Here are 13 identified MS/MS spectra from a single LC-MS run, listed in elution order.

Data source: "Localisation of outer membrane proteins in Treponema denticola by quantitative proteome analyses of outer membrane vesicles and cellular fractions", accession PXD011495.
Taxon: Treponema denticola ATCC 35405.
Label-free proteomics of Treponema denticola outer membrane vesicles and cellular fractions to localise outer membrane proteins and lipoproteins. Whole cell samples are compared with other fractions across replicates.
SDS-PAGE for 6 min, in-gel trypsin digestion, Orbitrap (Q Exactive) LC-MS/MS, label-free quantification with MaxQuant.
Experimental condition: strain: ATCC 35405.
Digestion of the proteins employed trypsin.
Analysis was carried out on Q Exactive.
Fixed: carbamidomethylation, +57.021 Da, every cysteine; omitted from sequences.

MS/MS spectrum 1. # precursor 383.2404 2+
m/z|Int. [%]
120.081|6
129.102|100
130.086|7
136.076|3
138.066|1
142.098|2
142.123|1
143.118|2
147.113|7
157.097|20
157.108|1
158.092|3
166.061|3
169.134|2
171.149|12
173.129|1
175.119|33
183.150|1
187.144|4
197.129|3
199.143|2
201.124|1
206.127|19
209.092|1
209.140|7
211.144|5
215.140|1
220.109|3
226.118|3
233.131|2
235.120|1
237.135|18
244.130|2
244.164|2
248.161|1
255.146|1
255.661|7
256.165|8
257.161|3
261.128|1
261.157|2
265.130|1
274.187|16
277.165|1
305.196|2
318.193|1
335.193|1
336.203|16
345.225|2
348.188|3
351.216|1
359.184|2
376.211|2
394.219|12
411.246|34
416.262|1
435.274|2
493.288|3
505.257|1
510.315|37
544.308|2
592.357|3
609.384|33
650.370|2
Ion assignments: 175.12 (y1 +R); 274.19 (y2 +V); 411.25 (y3 +H); 510.32 (y4 +V); 255.66 (y4^2+); 609.38 (y5 +V); 305.20 (y5^2+); 157.10 (b2 +GV); 256.17 (b3 +V); 157.11 (y1-H2O); 158.09 (y1-NH3); 257.16 (y2-NH3); 394.22 (y3-NH3); 493.29 (y4-NH3); 592.36 (y5-NH3); 129.10 (a2); 171.15 (int. VV-CO); 199.14 (int. VV); 209.14 (int. VH-CO); 237.14 (int. VH); 336.20 (int. VVH); 435.27 (int. VVVH)
Rank 1: GVVVHVR (confidence 0.98)
Calculated monoisotopic mass: 764.4657 Da
Error: +0.7 ppm
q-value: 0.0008
Neutral mass: 764.466 Da

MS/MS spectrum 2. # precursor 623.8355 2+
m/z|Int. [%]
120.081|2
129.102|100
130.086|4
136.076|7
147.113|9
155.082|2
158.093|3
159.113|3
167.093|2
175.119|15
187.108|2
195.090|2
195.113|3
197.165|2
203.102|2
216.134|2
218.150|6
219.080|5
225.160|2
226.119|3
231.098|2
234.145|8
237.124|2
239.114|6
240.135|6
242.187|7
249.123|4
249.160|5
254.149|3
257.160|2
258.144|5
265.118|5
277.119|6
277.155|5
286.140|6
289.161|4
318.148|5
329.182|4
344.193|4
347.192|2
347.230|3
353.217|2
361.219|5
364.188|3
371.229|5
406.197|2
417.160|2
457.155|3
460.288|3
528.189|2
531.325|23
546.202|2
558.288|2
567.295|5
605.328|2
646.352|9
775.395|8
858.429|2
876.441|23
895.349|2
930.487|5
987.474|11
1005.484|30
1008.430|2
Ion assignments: 175.12 (y1 +R); 361.22 (y3 +SV); 460.29 (y4 +V); 531.33 (y5 +A); 646.35 (y6 +D); 775.40 (y7 +E); 876.44 (y8 +T); 1005.48 (y9 +E); 567.30 (y10^2+ +K); 242.19 (b2 +LK); 371.23 (b3 +E); 158.09 (y1-NH3); 257.16 (y2-NH3); 344.19 (y3-NH3); 858.43 (y8-H2O); 987.47 (y9-H2O); 558.29 (y10-H2O^2+); 225.16 (b2-NH3); 353.22 (b3-H2O); 240.14 (int. AVS-H2O); 258.14 (int. AVS); 286.14 (int. DAV); 417.16 (int. TEDA)
Rank 1: LKETEDAVSVR (confidence 0.99)
Calculated monoisotopic mass: 1245.6565 Da
Error: -0.0 ppm
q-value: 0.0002
Neutral mass: 1245.656 Da

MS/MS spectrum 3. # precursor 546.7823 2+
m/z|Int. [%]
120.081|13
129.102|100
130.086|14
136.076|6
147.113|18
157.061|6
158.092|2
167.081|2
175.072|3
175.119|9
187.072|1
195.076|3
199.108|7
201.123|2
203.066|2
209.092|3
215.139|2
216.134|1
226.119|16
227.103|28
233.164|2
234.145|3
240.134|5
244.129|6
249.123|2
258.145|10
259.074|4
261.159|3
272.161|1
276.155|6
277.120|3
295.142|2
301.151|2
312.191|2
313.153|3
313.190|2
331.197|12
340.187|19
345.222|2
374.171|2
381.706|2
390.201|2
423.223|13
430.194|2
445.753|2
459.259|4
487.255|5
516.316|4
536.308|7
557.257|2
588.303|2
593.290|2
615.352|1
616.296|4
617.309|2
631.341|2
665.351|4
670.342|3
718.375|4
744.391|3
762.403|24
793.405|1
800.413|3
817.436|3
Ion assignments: 147.11 (y1 +K); 276.16 (y2 +E); 423.22 (y3 +F); 536.31 (y4 +I); 665.35 (y5 +E); 762.40 (y6 +P); 381.71 (y6^2+); 445.75 (y7^2+ +K); 203.07 (b2 +SD); 557.26 (b5 +KPE); 670.34 (b6 +I); 129.10 (y1-H2O); 130.09 (y1-NH3); 258.15 (y2-H2O); 744.39 (y6-H2O); 313.15 (b3-H2O); 175.07 (a2); 340.19 (int. PEI); 390.20 (int. EIF); 487.26 (int. PEIF); 616.30 (int. PEIFE); 120.08 (immonium F)
Rank 1: SDKPEIFEK (confidence 0.99)
Calculated monoisotopic mass: 1091.5499 Da
Error: +0.1 ppm
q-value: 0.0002
Neutral mass: 1091.550 Da

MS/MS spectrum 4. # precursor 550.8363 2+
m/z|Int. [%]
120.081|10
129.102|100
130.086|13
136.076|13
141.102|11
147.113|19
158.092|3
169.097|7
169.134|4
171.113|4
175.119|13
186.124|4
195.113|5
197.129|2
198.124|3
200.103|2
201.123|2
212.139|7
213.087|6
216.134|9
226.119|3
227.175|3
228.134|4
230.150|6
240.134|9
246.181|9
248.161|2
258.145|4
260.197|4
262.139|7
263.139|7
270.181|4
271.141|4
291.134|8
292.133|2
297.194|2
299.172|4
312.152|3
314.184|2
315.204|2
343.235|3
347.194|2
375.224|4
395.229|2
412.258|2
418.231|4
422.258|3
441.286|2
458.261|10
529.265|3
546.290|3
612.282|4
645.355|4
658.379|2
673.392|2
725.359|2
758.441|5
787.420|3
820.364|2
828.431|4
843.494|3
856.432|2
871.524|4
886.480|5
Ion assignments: 147.11 (y1 +K); 347.19 (y3 +AE); 418.23 (y4 +A); 546.29 (y5 +Q); 645.36 (y6 +V); 758.44 (y7 +L); 871.52 (y8 +L); 230.15 (b2 +TK); 343.24 (b3 +L); 129.10 (y1-H2O); 130.09 (y1-NH3); 258.15 (y2-H2O); 529.27 (y5-NH3); 212.14 (b2-H2O)
Rank 1: TKLLVQAAEK (confidence 0.99)
Calculated monoisotopic mass: 1099.6601 Da
Error: -1.9 ppm
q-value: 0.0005
Neutral mass: 1099.658 Da
Probable second peptide in the scan: SKVESLPDVK/2 at m/z 551.31, with 216.13 (b2); 246.18 (y2); 315.20 (b3); 458.26 (y4); 658.38 (y6); 787.42 (y7)

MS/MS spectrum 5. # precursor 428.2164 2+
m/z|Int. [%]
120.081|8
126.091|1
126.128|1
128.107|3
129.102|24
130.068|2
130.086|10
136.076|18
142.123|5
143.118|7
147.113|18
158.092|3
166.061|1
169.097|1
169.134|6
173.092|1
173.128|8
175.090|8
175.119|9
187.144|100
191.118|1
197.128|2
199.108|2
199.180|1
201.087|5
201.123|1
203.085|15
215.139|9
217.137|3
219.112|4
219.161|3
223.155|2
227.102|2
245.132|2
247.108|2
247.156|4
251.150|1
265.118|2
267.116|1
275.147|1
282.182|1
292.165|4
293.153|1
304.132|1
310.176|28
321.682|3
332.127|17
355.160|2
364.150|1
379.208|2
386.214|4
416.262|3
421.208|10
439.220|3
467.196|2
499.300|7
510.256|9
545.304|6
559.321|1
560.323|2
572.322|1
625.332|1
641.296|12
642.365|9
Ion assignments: 147.11 (y1 +K); 310.18 (y2 +Y); 439.22 (y3 +E); 510.26 (y4 +A); 641.30 (y5 +M); 215.14 (b2 +TL); 129.10 (y1-H2O); 130.09 (y1-NH3); 292.17 (y2-H2O); 293.15 (y2-NH3); 421.21 (y3-H2O); 197.13 (b2-H2O); 187.14 (a2); 173.09 (int. AE-CO); 175.09 (int. MA-CO); 201.09 (int. AE); 203.09 (int. MA); 217.14 (int. LM-CO); 245.13 (int. LM); 332.13 (int. MAE); 364.15 (int. AEY); 136.08 (immonium Y)
Rank 1: TLMAEYK (confidence 0.99)
Calculated monoisotopic mass: 854.4208 Da
Error: -3.0 ppm
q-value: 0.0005
Neutral mass: 854.418 Da

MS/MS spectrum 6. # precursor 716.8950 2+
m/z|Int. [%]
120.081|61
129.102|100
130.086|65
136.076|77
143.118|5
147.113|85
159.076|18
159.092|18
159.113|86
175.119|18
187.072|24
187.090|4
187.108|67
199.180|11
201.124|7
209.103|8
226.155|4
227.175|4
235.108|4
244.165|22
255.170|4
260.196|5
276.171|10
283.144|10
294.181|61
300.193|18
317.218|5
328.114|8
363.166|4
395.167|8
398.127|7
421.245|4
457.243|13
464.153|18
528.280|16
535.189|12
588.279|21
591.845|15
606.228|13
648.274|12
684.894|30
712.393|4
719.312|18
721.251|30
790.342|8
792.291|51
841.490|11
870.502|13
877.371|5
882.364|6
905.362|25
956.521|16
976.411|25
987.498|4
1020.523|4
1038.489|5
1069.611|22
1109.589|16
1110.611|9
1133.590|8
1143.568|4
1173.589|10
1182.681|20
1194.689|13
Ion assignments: 147.11 (y1 +K); 260.20 (y2 +I); 317.22 (y3 +G); 1020.52 (y9); 1133.59 (y10 +L); 187.11 (b2 +SV); 300.19 (b3 +L); 1173.59 (b11); 129.10 (y1-H2O); 130.09 (y1-NH3); 841.49 (y8-CH4SO); 956.52 (y9-CH4SO); 1182.68 (y11-CH4SO); 1109.59 (b11-CH4SO); 159.11 (a2); 684.89 (prec-CH4SO^2+)
Rank 1: SVLLDDRVM(+15.99)AGIK (confidence 0.99)
Calculated monoisotopic mass: 1431.7756 Da
Error: -0.1 ppm
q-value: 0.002
Neutral mass: 1431.775 Da

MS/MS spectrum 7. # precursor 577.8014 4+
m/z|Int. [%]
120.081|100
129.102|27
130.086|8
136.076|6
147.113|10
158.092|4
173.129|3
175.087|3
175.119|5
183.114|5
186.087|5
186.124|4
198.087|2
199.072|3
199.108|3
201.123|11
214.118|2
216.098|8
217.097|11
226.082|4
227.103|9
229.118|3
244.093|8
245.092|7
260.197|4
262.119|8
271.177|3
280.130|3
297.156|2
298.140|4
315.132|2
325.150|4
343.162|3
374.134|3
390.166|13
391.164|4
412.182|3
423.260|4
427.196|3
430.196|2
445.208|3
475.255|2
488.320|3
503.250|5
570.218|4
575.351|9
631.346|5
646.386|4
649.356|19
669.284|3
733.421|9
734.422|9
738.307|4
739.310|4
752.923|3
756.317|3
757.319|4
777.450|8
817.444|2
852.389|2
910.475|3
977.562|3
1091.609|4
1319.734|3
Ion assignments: 147.11 (y1 +K); 260.20 (y2 +L); 423.26 (y3 +Y); 649.36 (y5 +PE); 777.45 (y6 +K); 977.56 (y8 +SI); 1091.61 (y9 +N); 752.92 (y13^2+); 817.44 (y14^2+ +E); 262.12 (b2 +FN); 391.16 (b3 +E); 129.10 (y1-H2O); 130.09 (y1-NH3); 631.35 (y5-H2O); 245.09 (b2-NH3); 374.13 (b3-NH3); 158.09 (int. NA-CO); 173.13 (int. SI-CO); 183.11 (int. SI-H2O); 186.09 (int. NA); 186.12 (int. GK); 199.11 (int. PE-CO); 201.12 (int. SI); 214.12 (int. VN); 216.10 (int. NE-CO); 226.08 (int. NE-H2O); 227.10 (int. PE); 229.12 (int. EV); 244.09 (int. NE); 315.13 (int. NAE); 325.15 (int. NEV-H2O); 343.16 (int. NEV); 390.17 (int. PEY); 430.20 (int. EGKD); 503.25 (int. PEYL); 120.08 (immonium F); 136.08 (immonium Y)
Rank 1: FNEVNAEGKDINSIKPEYLK (confidence 0.99)
Calculated monoisotopic mass: 2307.1747 Da
Error: +0.8 ppm
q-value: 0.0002
Neutral mass: 2307.176 Da
Probable second peptide in the scan: SSEHEVSLQSASSIIR/3 at m/z 577.30, with 175.12 (y1); 488.32 (y4); 570.22 (b5); 575.35 (y5); 646.39 (y6); 669.28 (b6); 733.42 (y7); 756.32 (b7)

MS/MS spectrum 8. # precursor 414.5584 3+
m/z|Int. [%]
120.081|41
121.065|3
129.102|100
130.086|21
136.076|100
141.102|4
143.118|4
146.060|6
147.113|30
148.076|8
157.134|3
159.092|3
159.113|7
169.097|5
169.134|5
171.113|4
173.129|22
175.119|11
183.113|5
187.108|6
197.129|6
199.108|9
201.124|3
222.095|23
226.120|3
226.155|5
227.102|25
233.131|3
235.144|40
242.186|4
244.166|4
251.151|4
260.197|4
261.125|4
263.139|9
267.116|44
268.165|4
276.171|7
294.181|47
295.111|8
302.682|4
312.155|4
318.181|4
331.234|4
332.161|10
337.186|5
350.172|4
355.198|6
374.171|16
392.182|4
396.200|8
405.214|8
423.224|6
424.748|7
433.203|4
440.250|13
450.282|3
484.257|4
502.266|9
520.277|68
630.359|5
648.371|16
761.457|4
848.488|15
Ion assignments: 147.11 (y1 +K); 294.18 (y2 +F); 423.22 (y3 +E); 520.28 (y4 +P); 648.37 (y5 +K); 761.46 (y6 +I); 848.49 (y7 +S); 424.75 (y7^2+); 295.11 (b2 +MY); 129.10 (y1-H2O); 130.09 (y1-NH3); 276.17 (y2-H2O); 405.21 (y3-H2O); 502.27 (y4-H2O); 630.36 (y5-H2O); 267.12 (a2); 159.11 (int. VS-CO); 169.10 (int. VS-H2O); 173.13 (int. SI-CO); 183.11 (int. SI-H2O); 187.11 (int. VS); 199.11 (int. PE-CO); 201.12 (int. SI); 226.16 (int. KP); 227.10 (int. PE); 235.14 (int. YV-CO); 242.19 (int. IK); 263.14 (int. YV); 332.16 (int. YVS-H2O); 337.19 (int. KPE-H2O); 350.17 (int. YVS); 355.20 (int. KPE); 374.17 (int. PEF); 120.08 (immonium F); 136.08 (immonium Y)
Rank 1: MYVSIKPEFK (confidence 0.99)
Calculated monoisotopic mass: 1240.6526 Da
Error: +0.6 ppm
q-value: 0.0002
Neutral mass: 1240.653 Da

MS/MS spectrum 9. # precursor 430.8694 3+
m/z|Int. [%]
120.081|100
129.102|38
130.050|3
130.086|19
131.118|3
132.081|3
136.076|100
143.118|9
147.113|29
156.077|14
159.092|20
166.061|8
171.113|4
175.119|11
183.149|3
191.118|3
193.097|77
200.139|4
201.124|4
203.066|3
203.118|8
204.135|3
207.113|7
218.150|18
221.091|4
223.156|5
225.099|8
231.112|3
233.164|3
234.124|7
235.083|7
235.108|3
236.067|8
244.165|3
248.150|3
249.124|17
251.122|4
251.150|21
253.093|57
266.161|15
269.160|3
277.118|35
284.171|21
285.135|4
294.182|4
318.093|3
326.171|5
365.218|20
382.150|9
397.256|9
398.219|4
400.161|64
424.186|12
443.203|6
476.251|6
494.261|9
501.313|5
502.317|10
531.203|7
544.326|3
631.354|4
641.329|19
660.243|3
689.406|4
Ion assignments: 147.11 (y1 +K); 284.17 (y2 +H); 397.26 (y3 +L); 544.33 (y4 +F); 631.35 (y5 +S); 253.09 (b2 +DH); 400.16 (b3 +F); 531.20 (b4 +M); 660.24 (b5 +E); 129.10 (y1-H2O); 130.09 (y1-NH3); 266.16 (y2-H2O); 235.08 (b2-H2O); 382.15 (b3-H2O); 225.10 (a2); 398.22 (int. FLH); 120.08 (immonium F)
Rank 1: DHFMESFLHK (confidence 0.99)
Calculated monoisotopic mass: 1289.5863 Da
Error: +0.1 ppm
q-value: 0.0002
Neutral mass: 1289.586 Da

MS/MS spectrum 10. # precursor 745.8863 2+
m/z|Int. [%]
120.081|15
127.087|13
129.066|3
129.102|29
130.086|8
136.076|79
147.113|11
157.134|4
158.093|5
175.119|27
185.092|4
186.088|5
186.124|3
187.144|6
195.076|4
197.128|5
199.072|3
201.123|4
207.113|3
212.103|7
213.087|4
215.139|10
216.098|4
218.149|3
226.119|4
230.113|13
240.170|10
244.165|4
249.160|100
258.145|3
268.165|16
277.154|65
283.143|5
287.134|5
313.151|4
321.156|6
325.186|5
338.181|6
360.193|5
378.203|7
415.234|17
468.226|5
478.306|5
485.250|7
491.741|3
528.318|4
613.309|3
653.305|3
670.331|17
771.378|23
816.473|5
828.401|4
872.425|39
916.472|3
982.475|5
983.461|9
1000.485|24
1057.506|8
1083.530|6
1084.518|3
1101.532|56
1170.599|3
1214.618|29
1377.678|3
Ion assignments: 175.12 (y1 +R); 338.18 (y2 +Y); 485.25 (y3 +F); 613.31 (y4 +Q); 670.33 (y5 +G); 771.38 (y6 +T); 872.43 (y7 +T); 1000.49 (y8 +Q); 1101.53 (y9 +T); 1214.62 (y10 +I); 1377.68 (y11 +Y); 277.15 (b2 +IY); 158.09 (y1-NH3); 321.16 (y2-NH3); 468.23 (y3-NH3); 653.31 (y5-NH3); 982.48 (y8-H2O); 983.46 (y8-NH3); 491.74 (y8-H2O^2+); 1083.53 (y9-H2O); 249.16 (a2); 186.09 (int. GQ); 187.14 (int. IT-CO); 197.13 (int. IT-H2O); 212.10 (int. TQ-H2O); 215.14 (int. IT); 230.11 (int. TQ); 287.13 (int. TGQ); 360.19 (int. YIT-H2O); 378.20 (int. YIT); 120.08 (immonium F); 136.08 (immonium Y)
Rank 1: IYITQTTGQFYR (confidence 0.99)
Calculated monoisotopic mass: 1489.7565 Da
Error: +1.0 ppm
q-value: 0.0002
Neutral mass: 1489.758 Da

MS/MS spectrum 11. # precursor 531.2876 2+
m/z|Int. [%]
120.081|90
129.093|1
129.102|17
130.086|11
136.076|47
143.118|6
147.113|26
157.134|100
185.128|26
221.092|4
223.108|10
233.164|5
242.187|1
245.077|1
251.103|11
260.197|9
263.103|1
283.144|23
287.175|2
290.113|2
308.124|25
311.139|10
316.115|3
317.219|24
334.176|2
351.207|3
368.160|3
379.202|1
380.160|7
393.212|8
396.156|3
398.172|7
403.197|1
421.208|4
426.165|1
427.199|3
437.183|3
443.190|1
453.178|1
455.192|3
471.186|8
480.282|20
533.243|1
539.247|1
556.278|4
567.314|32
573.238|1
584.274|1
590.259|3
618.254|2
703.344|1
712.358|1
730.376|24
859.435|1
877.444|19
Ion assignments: 147.11 (y1 +K); 260.20 (y2 +I); 317.22 (y3 +G); 480.28 (y4 +Y); 567.31 (y5 +S); 730.38 (y6 +Y); 877.44 (y7 +F); 185.13 (b2 +AL); 129.10 (y1-H2O); 130.09 (y1-NH3); 242.19 (y2-H2O); 859.44 (y7-H2O); 157.13 (a2); 221.09 (int. YG); 223.11 (int. YS-CO); 251.10 (int. YS); 283.14 (int. FY-CO); 290.11 (int. SYG-H2O); 308.12 (int. SYG); 311.14 (int. FY); 334.18 (int. YGI); 380.16 (int. FYS-H2O); 398.17 (int. FYS); 421.21 (int. SYGI); 471.19 (int. YSYG); 120.08 (immonium F); 136.08 (immonium Y)
Rank 1: ALFYSYGIK (confidence 0.99)
Calculated monoisotopic mass: 1060.5593 Da
Error: +1.2 ppm
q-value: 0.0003
Neutral mass: 1060.561 Da

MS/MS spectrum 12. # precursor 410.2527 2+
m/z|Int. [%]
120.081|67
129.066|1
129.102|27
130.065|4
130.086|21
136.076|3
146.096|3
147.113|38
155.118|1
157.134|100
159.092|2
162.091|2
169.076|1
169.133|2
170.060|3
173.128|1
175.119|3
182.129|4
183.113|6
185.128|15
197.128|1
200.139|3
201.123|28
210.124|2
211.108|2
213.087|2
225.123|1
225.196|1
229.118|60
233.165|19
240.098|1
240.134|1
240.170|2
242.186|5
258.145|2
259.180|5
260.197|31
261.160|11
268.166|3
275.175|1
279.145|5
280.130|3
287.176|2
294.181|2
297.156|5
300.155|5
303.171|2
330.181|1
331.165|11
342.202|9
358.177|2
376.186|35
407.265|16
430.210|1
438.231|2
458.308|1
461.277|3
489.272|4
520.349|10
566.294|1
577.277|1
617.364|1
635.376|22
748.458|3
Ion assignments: 147.11 (y1 +K); 260.20 (y2 +I); 407.27 (y3 +F); 520.35 (y4 +L); 635.38 (y5 +D); 748.46 (y6 +L); 185.13 (b2 +AL); 300.16 (b3 +D); 129.10 (y1-H2O); 130.09 (y1-NH3); 242.19 (y2-H2O); 617.36 (y5-H2O); 157.13 (a2); 201.12 (int. LD-CO); 229.12 (int. LD); 233.17 (int. LF-CO); 261.16 (int. LF); 342.20 (int. LDL); 376.19 (int. DLF); 489.27 (int. LDLF); 120.08 (immonium F)
Rank 1: ALDLFIK (confidence 0.99)
Calculated monoisotopic mass: 818.4902 Da
Error: +0.8 ppm
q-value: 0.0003
Neutral mass: 818.491 Da

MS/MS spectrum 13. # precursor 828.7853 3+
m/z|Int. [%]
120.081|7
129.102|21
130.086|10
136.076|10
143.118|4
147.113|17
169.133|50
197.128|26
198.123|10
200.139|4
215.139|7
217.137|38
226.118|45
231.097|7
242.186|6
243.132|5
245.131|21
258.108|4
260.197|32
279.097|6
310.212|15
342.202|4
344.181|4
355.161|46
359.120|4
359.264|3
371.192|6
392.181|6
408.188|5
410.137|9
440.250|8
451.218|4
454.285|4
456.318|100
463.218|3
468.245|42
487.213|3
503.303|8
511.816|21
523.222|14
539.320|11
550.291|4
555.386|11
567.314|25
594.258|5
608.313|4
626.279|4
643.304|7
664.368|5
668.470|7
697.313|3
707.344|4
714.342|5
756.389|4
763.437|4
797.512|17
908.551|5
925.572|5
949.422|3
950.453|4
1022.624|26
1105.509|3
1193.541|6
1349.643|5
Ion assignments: 147.11 (y1 +K); 260.20 (y2 +L); 359.26 (y3 +V); 456.32 (y4 +P); 555.39 (y5 +V); 668.47 (y6 +L); 797.51 (y7 +E); 925.57 (y8 +Q); 1022.62 (y9 +P); 511.82 (y9^2+); 245.13 (b2 +LM); 523.22 (b4 +YD); 707.34 (b6 +IA); 1193.54 (b10); 1349.64 (b12 +VG); 129.10 (y1-H2O); 130.09 (y1-NH3); 242.19 (y2-H2O); 908.55 (y8-NH3); 454.29 (y8-H2O^2+); 503.30 (y9-NH3^2+); 217.14 (a2); 169.13 (int. VP-CO); 197.13 (int. VP); 198.12 (int. PQ-CO); 200.14 (int. AK); 215.14 (int. EL-CO); 226.12 (int. PQ); 243.13 (int. EL); 258.11 (int. QE); 279.10 (int. YD); 310.21 (int. LVP); 342.20 (int. ELV); 355.16 (int. PQE); 359.12 (int. DEN); 371.19 (int. QEL); 392.18 (int. YDI); 410.14 (int. MYD); 463.22 (int. YDIA); 468.25 (int. IPQE); 487.21 (int. KDEN); 567.31 (int. PQELV); 664.37 (int. PQELVP); 136.08 (immonium Y)
Rank 1: LMYDIAKDENVGIPQELVPVLK (confidence 0.99)
Calculated monoisotopic mass: 2483.3345 Da
Error: -0.2 ppm
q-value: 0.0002
Neutral mass: 2483.334 Da